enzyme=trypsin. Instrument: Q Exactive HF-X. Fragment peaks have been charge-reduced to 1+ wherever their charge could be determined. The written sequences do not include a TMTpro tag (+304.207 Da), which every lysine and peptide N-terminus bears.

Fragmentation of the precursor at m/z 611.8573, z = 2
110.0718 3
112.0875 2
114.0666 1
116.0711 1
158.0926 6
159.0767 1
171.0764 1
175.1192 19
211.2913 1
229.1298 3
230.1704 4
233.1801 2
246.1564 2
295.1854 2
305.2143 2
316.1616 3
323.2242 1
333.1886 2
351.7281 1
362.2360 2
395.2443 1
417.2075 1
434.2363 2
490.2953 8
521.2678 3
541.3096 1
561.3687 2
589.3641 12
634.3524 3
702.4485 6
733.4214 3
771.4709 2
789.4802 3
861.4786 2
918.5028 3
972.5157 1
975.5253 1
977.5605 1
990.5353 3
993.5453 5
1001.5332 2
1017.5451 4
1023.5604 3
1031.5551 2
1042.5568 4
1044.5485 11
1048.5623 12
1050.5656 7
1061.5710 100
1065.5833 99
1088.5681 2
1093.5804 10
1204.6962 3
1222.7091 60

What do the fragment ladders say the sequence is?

In neutral form, the 2+ precursor at m/z 611.8573 has a mass of 1221.700 Da.

y series from the C-terminal end, starting value H2O + H+ (19.018):
y1 175.1192: +156.1014 = R
y2 246.1564: +71.0372 = A
y3 333.1886: +87.0322 = S
y4 434.2363: +101.0477 = T
y5 521.2678: +87.0315 = S
y6 634.3524: +113.0846 = L/I
y7 733.4214: +99.0690 = V
y8 861.4786: +128.0572 = Q
Last y ion to whole peptide (MH+): 361.23 = G with the terminal +304.21

Here is the b series, read from the N-terminus and starting from a proton (1.007):
b1 362.2360: +361.2287 = G with the terminal +304.21
b2 490.2953: +128.0593 = Q
b3 589.3641: +99.0688 = V
b4 702.4485: +113.0844 = L/I
b5 789.4802: +87.0317 = S
b7 977.5605: +188.0803 = possibly G + M, or S + T (order not shown)
Spacing between the final b ion and MH+ minus water: 227.14 = possibly A + R, or L/I + N, or Q + V (order not shown)

The sequence assigned to this spectrum is GQVLSTSAR, and its computed mass is 1221.700 Da. The ladders do not distinguish L from I.

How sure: high
Interpreted peaks:
175.1192 → y1+
246.1564 → y2+
333.1886 → y3+
434.2363 → y4+
521.2678 → y5+
634.3524 → y6+
733.4214 → y7+
861.4786 → y8+
362.2360 → b1+
490.2953 → b2+
589.3641 → b3+
702.4485 → b4+
789.4802 → b5+
977.5605 → b7+
158.0926 → y1-NH3+
229.1298 → y2-NH3+
316.1616 → y3-NH3+
417.2075 → y4-NH3+
771.4709 → b5-H2O+
561.3687 → a3+
1222.7091 → precursor+
112.0875 → R-NH3 immonium
305.2143 → intact tag